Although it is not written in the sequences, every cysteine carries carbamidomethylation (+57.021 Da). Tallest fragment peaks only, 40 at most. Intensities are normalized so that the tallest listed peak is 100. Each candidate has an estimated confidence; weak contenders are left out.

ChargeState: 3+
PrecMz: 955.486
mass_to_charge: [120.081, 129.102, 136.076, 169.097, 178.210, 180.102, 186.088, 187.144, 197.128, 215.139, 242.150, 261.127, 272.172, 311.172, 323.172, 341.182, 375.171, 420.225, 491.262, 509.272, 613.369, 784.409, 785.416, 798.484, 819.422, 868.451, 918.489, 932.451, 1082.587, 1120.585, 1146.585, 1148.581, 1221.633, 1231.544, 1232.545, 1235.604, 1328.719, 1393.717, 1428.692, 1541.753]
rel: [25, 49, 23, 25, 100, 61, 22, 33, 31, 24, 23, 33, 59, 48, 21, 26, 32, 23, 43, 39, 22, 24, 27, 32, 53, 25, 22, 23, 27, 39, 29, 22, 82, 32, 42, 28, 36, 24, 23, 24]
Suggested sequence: no reliable match

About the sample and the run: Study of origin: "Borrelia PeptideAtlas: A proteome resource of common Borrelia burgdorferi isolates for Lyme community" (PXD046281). The biological material was derived from Borreliella burgdorferi. Sample details: run type: fraction series; strain: B31-5A4; extract: total proteome, high pH reversed-phase fractionation; fraction: fraction 5.